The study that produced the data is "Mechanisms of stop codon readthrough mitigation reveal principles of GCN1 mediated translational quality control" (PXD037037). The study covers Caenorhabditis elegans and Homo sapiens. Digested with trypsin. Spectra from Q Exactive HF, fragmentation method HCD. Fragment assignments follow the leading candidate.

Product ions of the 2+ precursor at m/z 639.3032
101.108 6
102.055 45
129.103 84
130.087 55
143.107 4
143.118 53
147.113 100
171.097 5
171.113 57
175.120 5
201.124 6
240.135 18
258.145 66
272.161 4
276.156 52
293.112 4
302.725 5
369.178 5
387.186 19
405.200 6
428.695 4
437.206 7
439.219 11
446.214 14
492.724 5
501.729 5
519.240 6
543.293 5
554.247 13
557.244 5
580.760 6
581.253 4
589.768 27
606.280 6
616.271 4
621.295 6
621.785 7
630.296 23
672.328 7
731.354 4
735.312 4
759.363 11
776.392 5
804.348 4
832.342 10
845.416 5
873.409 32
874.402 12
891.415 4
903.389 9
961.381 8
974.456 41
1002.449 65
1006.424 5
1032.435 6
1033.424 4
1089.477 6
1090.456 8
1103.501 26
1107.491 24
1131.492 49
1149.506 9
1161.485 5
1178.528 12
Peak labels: y1 +K = 147.11 | y2 +E = 276.16 | y3 +E = 405.20 | y4 +N = 519.24 | y5 +S = 606.28 | y6 +E = 735.31 | y7 +R = 891.42 | y7++ = 446.21 | y9 +TD = 1107.49 | y9++ = 554.25 | y10 +A = 1178.53 | y10++ = 589.77 | b2 +VA = 171.11 | b3 +T = 272.16 | b4 +D = 387.19 | b5 +R = 543.29 | b6 +E = 672.33 | b7 +S = 759.36 | b8 +N = 873.41 | b8++ = 437.21 | b9 +E = 1002.45 | b9++ = 501.73 | b10 +E = 1131.49 | y1-H2O = 129.10 | y1-NH3 = 130.09 | y2-H2O = 258.15 | y7-NH3 = 874.40 | y9-H2O = 1089.48 | y9-NH3 = 1090.46 | y10-NH3 = 1161.49 | y10-H2O++ = 580.76 | y10-NH3++ = 581.25 | b4-H2O = 369.18 | b8-NH3++ = 428.70 | b9-H2O++ = 492.72 | b10-H2O++ = 557.24 | a2 = 143.12 | a8 = 845.42 | a9 = 974.46 | a10 = 1103.50 | precursor-H2O++ = 630.30 | imm K = 101.11 | imm E = 102.06
Assignment: VATDRESNEEK (99%)
Molecular formula: C50H84N16O23 | Precursor mass error: +1.8 ppm | Share of listed intensity explained: 88% | Bond coverage: 10 of 10 | Protein's organism: Caenorhabditis elegans | Stretches of unproven order: none